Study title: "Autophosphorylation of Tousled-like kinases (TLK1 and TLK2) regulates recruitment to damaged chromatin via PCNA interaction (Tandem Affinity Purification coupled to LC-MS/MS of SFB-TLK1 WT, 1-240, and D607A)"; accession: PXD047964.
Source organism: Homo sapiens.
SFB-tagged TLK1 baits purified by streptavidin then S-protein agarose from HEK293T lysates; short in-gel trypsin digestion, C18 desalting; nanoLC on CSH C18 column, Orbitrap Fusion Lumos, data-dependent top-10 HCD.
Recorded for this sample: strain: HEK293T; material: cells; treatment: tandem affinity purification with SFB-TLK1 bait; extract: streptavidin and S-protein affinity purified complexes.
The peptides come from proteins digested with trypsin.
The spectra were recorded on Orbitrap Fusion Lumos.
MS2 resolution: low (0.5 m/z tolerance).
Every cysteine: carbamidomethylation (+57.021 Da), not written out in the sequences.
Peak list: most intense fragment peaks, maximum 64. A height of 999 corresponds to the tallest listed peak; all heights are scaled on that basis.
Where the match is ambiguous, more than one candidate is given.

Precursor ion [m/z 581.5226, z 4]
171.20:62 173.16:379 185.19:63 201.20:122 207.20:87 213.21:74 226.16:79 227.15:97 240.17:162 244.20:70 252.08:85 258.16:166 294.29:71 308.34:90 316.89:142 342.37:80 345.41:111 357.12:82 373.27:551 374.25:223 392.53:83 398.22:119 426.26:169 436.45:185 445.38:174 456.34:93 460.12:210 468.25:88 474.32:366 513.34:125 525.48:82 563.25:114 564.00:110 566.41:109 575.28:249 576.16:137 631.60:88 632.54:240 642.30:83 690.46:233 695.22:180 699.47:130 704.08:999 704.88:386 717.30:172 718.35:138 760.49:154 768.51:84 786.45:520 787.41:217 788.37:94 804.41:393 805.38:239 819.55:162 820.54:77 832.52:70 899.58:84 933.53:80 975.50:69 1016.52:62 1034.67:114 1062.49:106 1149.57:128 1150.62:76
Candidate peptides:
1) SSNHSFGSLGSLSDKESETPEK [high]
Modifications: none
Formula: C96H151N27O40
Calculated mass: 2322.0612 Da
Mass error: +0.1 ppm
Share of listed intensity explained: 47%
Bonds covered: 11 of 21
From protein: Serine/threonine-protein kinase tousled-like 1 (TLK1, Q9UKI8)
Location: 93-114
Protein's organism: Homo sapiens
Measured neutral mass: 2322.061 Da
Cleavage: one end was not made by the enzyme
Order not shown by the fragments: S1-H4, G7-S8, G10-L12, D14-K15, S17-E18, P20-K22
Explained peaks: y3+ (373.27) | y4+ (474.32) | y6+ (690.46) | y7+ (819.55) | y9+ (1062.49) | y10+ (1149.57) | y13++ (704.08) | y14++ (760.49) | y16++ (832.52) | b4+ (426.26) | b5+ (513.34) | b8+ (804.41) | b13++ (631.60) | y4-H2O+ (456.34) | b6-H2O+ (642.30) | b8-H2O+ (786.45) | a4+ (398.22) | b7+ or y20+++ (717.30) | b8+ iso1 (805.38) | y7+ iso1 (820.54) | y10+ iso1 (1150.62)